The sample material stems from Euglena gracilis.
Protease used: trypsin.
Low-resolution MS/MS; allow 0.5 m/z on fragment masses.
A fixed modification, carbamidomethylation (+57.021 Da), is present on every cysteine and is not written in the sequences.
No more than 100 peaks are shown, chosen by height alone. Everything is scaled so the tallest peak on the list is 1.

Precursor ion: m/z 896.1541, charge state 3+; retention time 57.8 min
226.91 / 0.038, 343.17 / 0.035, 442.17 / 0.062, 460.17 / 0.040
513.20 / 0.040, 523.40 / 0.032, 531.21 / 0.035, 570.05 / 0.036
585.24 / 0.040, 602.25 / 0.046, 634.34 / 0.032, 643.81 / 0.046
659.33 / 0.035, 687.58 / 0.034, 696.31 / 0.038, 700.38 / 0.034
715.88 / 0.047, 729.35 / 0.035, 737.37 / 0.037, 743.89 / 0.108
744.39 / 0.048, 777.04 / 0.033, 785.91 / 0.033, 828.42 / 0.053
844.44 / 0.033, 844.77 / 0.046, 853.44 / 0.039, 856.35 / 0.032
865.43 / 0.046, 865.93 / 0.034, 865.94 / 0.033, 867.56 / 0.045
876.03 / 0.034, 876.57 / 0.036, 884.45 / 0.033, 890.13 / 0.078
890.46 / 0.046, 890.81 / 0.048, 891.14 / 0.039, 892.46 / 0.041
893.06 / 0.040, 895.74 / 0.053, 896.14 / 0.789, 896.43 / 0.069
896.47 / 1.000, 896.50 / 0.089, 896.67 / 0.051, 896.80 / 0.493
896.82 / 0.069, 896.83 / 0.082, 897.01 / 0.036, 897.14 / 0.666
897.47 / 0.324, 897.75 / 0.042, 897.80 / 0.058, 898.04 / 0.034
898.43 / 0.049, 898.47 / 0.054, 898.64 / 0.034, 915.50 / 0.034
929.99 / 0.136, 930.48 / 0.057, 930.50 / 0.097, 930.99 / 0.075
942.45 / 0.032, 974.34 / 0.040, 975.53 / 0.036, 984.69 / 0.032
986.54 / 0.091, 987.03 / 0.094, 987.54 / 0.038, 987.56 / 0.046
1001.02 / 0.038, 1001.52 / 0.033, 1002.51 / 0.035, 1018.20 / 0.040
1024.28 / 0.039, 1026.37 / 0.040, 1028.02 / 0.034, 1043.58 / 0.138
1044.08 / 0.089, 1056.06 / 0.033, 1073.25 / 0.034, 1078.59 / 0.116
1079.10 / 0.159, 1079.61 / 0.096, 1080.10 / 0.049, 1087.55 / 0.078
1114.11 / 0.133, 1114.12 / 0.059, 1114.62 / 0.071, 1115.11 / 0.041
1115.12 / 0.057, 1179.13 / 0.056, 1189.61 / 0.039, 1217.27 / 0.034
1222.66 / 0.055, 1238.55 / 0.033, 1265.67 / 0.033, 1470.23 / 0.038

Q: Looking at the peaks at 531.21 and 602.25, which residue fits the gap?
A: The gap equals 71.04 and corresponds to alanine (A), which has a residue mass of 71.04.

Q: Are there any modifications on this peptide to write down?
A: Affirmative: oxidation on M21.

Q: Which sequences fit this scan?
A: VGSSEAALLQMLGIKPFFYGM[Oxidation]AIVK (0.95)

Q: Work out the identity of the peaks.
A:
  442.17 b5-H2O
  460.17 b5
  513.20 b6-H2O
  531.21 b6
  602.25 b7
  634.34 y6
  715.88 y12 2+
  743.89 y13 2+
  828.42 b9
  844.44 y23 3+
  865.93 y15 2+
  890.13 parent-H2O 3+
  929.99 y16 2+
  987.03 y17 2+
  1018.20 b19-H2O 2+
  1043.58 y18 2+
  1079.10 y19 2+
  1087.55 b11
  1114.11 y20 2+
  1179.13 y21 2+
  1265.67 y23 2+

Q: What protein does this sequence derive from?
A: 60S large subunit ribosomal protein uL10 (A0A7L5NT17), residues 195 to 219.

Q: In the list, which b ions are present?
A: b5, b6, b7, b9 and b11.

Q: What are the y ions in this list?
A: y6, y12, y13, y15, y16, y17, y18, y19, y20, y21 and y23.